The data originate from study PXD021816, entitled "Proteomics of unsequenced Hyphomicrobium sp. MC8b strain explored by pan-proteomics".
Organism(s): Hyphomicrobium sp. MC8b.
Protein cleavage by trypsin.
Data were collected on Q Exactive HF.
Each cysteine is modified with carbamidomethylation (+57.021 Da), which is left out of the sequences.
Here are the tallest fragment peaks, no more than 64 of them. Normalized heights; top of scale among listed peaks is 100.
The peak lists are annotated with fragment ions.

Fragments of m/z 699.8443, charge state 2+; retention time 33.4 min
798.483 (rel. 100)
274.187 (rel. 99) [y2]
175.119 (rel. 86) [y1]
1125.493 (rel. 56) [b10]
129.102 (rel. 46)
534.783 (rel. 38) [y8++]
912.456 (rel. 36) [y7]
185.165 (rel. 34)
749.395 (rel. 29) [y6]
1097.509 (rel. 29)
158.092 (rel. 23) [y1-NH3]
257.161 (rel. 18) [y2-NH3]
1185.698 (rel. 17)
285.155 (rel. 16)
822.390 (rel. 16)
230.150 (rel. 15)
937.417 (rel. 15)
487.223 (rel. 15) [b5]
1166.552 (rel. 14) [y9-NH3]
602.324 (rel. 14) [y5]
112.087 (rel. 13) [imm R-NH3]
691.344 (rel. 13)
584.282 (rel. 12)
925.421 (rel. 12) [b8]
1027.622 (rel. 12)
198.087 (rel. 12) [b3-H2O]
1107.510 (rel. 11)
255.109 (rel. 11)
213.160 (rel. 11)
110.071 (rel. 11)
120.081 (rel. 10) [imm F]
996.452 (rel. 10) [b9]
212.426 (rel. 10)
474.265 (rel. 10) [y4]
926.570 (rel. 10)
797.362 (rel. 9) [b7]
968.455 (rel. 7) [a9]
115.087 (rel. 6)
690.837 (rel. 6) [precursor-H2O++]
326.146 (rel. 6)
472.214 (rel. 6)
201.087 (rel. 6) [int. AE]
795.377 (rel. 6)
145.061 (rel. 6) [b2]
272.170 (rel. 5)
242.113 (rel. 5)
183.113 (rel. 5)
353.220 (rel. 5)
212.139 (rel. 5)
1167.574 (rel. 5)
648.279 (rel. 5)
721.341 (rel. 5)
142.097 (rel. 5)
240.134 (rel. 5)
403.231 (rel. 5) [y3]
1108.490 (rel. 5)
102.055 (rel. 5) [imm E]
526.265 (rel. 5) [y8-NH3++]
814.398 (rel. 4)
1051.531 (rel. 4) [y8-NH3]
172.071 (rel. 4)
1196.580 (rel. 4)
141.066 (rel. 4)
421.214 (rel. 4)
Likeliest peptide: GSADRYFQAEVR
Est. probability: 0.99
Molecular formula: C60H91N19O20; Calculated monoisotopic mass: 1397.6688 Da; Error: +3.8 ppm; Backbone bonds with an ion: 9 of 11; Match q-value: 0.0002; Stretches of unproven order: G1-S2, A3-D4